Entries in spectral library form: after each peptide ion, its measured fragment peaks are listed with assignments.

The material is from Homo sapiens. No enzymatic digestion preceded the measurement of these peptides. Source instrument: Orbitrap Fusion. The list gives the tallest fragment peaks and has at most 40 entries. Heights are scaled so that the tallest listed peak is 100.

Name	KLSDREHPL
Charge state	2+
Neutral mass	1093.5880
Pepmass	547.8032
m/e | intensity | assignment
84.081 | 6 | Imm-K-NH3
86.097 | 1 | Imm-L/I
110.072 | 3 | Imm-H
129.103 | 4 | 
136.076 | 1 | 
173.487 | 2 | 
229.157 | 6 | y2
463.233 | 1 | 
491.262 | 1 | 
494.173 | 1 | 
538.693 | 1 | 
542.196 | 2 | 
553.277 | 2 | 
651.364 | 1 | y5
729.396 | 1 | b6
838.459 | 3 | a7
849.438 | 1 | b7-NH3
853.426 | 5 | y7
866.457 | 10 | b7
931.398 | 1 | 
966.504 | 4 | y8
1093.497 | 10 | 
1094.390 | 7 | 
1094.607 | 100 | p
How sure: 99%